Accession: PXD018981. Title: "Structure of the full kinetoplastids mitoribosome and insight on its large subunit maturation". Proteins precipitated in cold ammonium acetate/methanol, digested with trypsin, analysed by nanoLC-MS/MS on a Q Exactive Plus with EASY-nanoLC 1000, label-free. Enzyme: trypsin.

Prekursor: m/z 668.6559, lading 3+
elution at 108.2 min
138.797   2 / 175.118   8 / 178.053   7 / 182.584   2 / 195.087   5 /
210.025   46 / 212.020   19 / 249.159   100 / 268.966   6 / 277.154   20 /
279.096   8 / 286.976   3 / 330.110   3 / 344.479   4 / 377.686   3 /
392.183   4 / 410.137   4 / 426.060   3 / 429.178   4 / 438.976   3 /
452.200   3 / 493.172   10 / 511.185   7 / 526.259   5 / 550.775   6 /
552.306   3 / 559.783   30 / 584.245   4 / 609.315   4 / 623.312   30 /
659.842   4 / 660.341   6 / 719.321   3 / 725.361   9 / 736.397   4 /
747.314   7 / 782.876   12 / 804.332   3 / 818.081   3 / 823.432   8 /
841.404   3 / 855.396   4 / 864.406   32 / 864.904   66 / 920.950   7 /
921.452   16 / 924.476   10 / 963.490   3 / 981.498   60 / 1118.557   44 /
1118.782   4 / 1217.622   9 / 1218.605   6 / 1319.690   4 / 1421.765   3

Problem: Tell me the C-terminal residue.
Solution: Arginine, i.e. R.

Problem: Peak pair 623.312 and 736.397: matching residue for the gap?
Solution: It works out to 113.085, which fits leucine or isoleucine (L/I) (residue mass 113.084).

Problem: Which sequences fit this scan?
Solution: YLYDMTVHGTSLPSTYR - confident, 99%

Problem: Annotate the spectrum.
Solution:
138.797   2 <unassigned> / 175.118   8 <y1+> / 178.053   7 <unassigned> / 182.584   2 <unassigned> / 195.087   5 <internal-HG> /
210.025   46 <unassigned> / 212.020   19 <unassigned> / 249.159   100 <a2+> / 268.966   6 <unassigned> / 277.154   20 <b2+> /
279.096   8 <internal-YD> / 286.976   3 <unassigned> / 330.110   3 <unassigned> / 344.479   4 <unassigned> / 377.686   3 <unassigned> /
392.183   4 <internal-LYD> / 410.137   4 <internal-YDM> / 426.060   3 <unassigned> / 429.178   4 <unassigned> / 438.976   3 <unassigned> /
452.200   3 <unassigned> / 493.172   10 <unassigned> / 511.185   7 <internal-YDMT> / 526.259   5 <y4+> / 550.775   6 <y10-H2O++> /
552.306   3 <unassigned> / 559.783   30 <y10++> / 584.245   4 <unassigned> / 609.315   4 <y11++> / 623.312   30 <y5+> /
659.842   4 <y12++> / 660.341   6 <unassigned> / 719.321   3 <unassigned> / 725.361   9 <y13++> / 736.397   4 <y6+> /
747.314   7 <unassigned> / 782.876   12 <y14++> / 804.332   3 <unassigned> / 818.081   3 <unassigned> / 823.432   8 <y7+> /
841.404   3 <unassigned> / 855.396   4 <y15-H2O++> / 864.406   32 <y15++> / 864.904   66 <y15++ M+1> / 920.950   7 <y16++> /
921.452   16 <unassigned> / 924.476   10 <y8+> / 963.490   3 <y9-H2O+> / 981.498   60 <y9+> / 1118.557   44 <y10+> /
1118.782   4 <unassigned> / 1217.622   9 <y11+> / 1218.605   6 <unassigned> / 1319.690   4 <unassigned> / 1421.765   3 <unassigned>

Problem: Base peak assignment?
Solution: m/z 249.159 is due to a2+, that is, the first 2 residues (YL), charge 1+, minus CO.

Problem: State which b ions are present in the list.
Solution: b2.

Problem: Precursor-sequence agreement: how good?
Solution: A theoretical m/z of 668.6559 puts the error at 0.0 ppm.

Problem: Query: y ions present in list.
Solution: y1, y4, y5, y6, y7, y8, y9, y10, y11, y12, y13, y14, y15 and y16.